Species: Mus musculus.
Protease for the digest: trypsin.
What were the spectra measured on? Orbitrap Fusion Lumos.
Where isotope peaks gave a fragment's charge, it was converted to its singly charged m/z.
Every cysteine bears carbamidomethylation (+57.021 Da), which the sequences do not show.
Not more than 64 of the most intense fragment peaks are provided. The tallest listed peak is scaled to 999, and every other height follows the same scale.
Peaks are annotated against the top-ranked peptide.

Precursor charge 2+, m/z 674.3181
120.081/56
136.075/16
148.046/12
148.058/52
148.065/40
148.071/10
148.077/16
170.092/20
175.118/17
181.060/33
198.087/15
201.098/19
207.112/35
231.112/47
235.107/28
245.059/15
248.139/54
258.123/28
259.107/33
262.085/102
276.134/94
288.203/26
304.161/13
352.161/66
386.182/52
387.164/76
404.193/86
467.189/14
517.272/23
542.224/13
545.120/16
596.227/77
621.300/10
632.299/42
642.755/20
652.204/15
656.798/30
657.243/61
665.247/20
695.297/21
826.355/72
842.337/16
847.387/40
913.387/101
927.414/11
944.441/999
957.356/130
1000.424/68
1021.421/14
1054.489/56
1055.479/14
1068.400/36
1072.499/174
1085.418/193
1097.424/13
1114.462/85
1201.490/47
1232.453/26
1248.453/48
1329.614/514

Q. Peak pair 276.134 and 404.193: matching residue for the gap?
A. Peak-to-peak difference 128.059; matches glutamine (Q), residue mass 128.059.

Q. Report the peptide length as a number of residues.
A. It has 11 residues.

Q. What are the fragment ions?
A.
175.118,y1
304.161,y2
517.272,y4
632.299,y5
847.387,y7
944.441,y8
1072.499,y9
276.134,b2
404.193,b3
927.414,y8-NH3
1054.489,y9-H2O
1055.479,y9-NH3
258.123,b2-H2O
259.107,b2-NH3
386.182,b3-H2O
387.164,b3-NH3
248.139,a2
120.081,imm(F)

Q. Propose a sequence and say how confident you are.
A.
* QFQPSQDNVER, 99%

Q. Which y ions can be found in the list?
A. y1, y2, y4, y5, y7, y8 and y9.

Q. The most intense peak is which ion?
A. Peak at m/z 944.441, assigned y8: the last 8 residues (PSQDNVER), charge 1+.

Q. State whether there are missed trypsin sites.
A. No site was missed.